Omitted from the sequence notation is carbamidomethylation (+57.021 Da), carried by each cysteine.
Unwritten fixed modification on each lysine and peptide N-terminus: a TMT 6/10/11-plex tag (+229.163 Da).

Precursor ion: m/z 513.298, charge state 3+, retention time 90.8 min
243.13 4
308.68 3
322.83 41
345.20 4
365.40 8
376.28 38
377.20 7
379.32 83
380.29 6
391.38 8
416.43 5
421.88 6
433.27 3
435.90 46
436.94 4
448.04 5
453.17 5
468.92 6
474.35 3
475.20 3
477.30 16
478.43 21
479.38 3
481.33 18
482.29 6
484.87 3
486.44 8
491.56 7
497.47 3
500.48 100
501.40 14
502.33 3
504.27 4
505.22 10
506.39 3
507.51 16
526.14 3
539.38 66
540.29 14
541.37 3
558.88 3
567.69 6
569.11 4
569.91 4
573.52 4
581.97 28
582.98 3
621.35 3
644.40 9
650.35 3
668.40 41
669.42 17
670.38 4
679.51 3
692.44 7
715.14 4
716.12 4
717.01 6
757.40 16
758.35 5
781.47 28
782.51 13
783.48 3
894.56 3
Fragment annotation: 500.48 b(6)++, 379.32 b(4)++, 539.38 y(2), 435.90 b(5)++, 322.83 b(3)++, 668.40 y(3), 376.28 y(1), 781.47 y(4), 581.97 b(7)++, 481.33 b(2), 669.42 y(3) isotope, 507.51 precursor-H2O+++, 757.40 b(4), 540.29 y(2) isotope, 782.51 y(4) isotope, 644.40 b(3), 391.38 y(4)++, 377.20 y(1) isotope, 482.29 b(2) isotope, 758.35 b(4) isotope, 650.35 y(3)-H2O, 894.56 y(5)
Best match: NHYLLEYK
Posterior probability: 99%
Lower-ranked matches: nothing close
Elemental formula: C67[13C]8H114N14[15N]2O18; Explained intensity: 73%; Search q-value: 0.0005; From protein: SH3 domain-binding protein 4 (SH3BP4, Q9P0V3); Position in protein: 671-678; Organism: Homo sapiens; Observed mass: 1536.872 Da; Residues whose order the peaks leave open: N1-H2

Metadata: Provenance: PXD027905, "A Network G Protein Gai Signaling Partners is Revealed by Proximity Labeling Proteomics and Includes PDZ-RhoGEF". The biological source of the sample is Homo sapiens. Digestion: trypsin. Fragmentation by CID; spectra measured on Orbitrap Fusion. MS2 resolution: low (0.5 m/z tolerance).